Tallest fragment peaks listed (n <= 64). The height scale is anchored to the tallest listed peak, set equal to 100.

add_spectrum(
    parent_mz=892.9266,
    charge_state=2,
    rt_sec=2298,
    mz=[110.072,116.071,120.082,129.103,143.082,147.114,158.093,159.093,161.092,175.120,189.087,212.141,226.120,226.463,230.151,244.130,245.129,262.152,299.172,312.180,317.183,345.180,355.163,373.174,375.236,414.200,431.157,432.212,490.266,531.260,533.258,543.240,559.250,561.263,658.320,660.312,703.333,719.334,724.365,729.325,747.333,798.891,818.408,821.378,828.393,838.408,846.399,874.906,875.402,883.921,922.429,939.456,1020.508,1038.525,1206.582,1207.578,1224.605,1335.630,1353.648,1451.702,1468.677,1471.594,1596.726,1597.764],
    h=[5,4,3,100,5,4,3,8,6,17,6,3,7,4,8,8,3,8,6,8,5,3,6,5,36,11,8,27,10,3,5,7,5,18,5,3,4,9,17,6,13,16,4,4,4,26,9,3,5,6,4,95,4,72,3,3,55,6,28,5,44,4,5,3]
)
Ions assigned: 175.120 is y1 +R | 262.152 is y2 +S | 375.236 is y3 +L | 490.266 is y4 +D | 724.365 is y6 +YA | 838.408 is y7 +N | 939.456 is y8 +T | 1038.525 is y9 +V | 1224.605 is y10 +W | 1353.648 is y11 +E | 1468.677 is y12 +D | 798.891 is y13++ +K | 189.087 is b2 +ST | 317.183 is b3 +K | 432.212 is b4 +D | 747.333 is b6 +EW | 846.399 is b7 +V | 158.093 is y1-NH3 | 245.129 is y2-NH3 | 821.378 is y7-NH3 | 922.429 is y8-NH3 | 1020.508 is y9-H2O | 1207.578 is y10-NH3 | 1335.630 is y11-H2O | 299.172 is b3-H2O | 414.200 is b4-H2O | 543.240 is b5-H2O | 729.325 is b6-H2O | 828.393 is b7-H2O | 161.092 is a2 | 719.334 is a6 | 818.408 is a7 | 883.921 is precursor-H2O++ | 212.141 is int TK-H2O | 230.151 is int TK | 244.130 is int KD | 345.180 is int TKD | 355.163 is int KDE-H2O | 373.174 is int KDE | 431.157 is int DEW | 559.250 is int KDEW | 159.093 is imm W
Match: STKDEWVTNYADLSR
Probability: 99%
Also possible: -
Precursor error: +0.5 ppm
Intensity explained: 76%
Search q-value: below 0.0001
Observed mass: 1783.839 Da

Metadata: The peptides come from proteins digested with trypsin. Precursors were fragmented using HCD.